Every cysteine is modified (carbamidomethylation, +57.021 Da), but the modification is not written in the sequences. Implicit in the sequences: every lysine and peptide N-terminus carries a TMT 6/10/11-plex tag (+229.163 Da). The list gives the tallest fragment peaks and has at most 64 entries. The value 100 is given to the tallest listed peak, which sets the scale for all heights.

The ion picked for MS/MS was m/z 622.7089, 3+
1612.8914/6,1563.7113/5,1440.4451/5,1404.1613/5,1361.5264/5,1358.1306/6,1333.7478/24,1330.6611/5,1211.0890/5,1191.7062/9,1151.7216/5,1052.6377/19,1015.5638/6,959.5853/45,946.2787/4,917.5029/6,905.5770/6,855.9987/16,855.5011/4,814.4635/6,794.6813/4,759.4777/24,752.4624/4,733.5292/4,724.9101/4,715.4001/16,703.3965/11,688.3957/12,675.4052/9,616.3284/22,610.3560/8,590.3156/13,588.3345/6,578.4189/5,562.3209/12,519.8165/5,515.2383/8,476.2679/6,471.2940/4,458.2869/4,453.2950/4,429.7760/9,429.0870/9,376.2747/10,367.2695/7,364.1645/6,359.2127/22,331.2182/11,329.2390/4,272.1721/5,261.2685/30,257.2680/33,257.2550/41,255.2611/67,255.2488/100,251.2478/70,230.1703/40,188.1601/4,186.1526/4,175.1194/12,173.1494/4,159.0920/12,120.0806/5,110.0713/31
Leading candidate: EWAVVFGDKK
Est. probability: 99%
PTMs: only the fixed ones
Molecular formula: C80[13C]12H143N16[15N]3O21
Theoretical neutral mass: 1865.1020 Da
Cleavages seen: 7 of 9
Organism: Cyprinodon variegatus
Observed mass: 1865.105 Da
Annotated peaks: y1+ 376.2747, y2+ 733.5292, y2++ 367.2695, y4+ 905.5770, y4++ 453.2950, y5+ 1052.6377, y6+ 1151.7216, b1+ 359.2127, b3+ 616.3284, b4+ 715.4001, b5+ 814.4635, a1+ 331.2182, a3+ 588.3345, immonium F 120.0806, immonium W 159.0920, whole tag 230.1703

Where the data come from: Sample from Cyprinodon variegatus. Conditions of this sample: run type: fraction series; material: liver; sex: male; TMT mix: 5 ethinyl estradiol 100 ng/L pools and 5 solvent control (DMSO) pools; time: 7 days exposure. The protease used was trypsin. Instrument used: LTQ Orbitrap Elite.